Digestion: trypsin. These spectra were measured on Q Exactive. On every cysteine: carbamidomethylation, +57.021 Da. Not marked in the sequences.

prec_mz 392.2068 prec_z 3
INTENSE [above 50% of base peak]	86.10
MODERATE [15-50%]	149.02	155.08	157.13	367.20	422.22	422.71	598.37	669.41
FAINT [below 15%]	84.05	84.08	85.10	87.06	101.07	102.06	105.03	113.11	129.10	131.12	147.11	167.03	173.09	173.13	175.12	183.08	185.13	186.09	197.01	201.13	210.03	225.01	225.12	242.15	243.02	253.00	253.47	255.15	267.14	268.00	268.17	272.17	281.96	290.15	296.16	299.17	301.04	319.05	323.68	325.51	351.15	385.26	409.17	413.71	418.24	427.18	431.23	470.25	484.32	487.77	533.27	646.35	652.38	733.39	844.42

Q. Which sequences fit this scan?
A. EALQSLDKDR
Certainty: firm

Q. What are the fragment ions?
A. 86.10 = imm. L/I; 422.71 = y7-NH3(2+); 367.20 = y6(2+); 422.22 = y7-H2O(2+); 533.27 = y4; 733.39 = y6; 175.12 = y1; 173.13 = int SL-CO; 84.05 = imm. E-H2O; 418.24 = y3; 431.23 = y7(2+); 101.07 = imm. Q; 487.77 = y8(2+); 183.08 = b2-H2O; 646.35 = y5; 102.06 = a1; 323.68 = y5(2+); 173.09 = a2; 242.15 = int LQ; 290.15 = y2; 84.08 = imm. K-NH3; 267.14 = y4(2+); 201.13 = int SL; 844.42 = y7-NH3; 325.51 = y8(3+); 296.16 = b3-H2O
Looks chimeric with: IANVIPR [z=2] - 185.13 = b2; 272.17 = y2; 299.17 = b3; 385.26 = y3; 484.32 = y4; 598.37 = y5; 669.41 = y6